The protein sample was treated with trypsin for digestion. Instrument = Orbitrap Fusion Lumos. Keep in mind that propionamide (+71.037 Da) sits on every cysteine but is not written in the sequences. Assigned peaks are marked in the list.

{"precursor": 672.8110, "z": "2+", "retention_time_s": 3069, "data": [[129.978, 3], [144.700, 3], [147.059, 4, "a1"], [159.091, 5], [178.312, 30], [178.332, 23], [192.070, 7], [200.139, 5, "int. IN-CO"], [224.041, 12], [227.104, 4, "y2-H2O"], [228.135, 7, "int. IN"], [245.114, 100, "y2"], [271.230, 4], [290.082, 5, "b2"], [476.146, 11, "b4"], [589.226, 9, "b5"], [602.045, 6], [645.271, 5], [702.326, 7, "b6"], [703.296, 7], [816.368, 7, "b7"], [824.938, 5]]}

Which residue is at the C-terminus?
E = glutamate.

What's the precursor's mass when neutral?
Mass (neutral) 1343.607 Da, computed as (m/z − 1.00728) × 2.

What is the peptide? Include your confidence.
CDGEIINIGNPE (confidence 99%)

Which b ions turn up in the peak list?
b2, b4, b5, b6 and b7.

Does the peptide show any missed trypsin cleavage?
No.

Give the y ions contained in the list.
y2.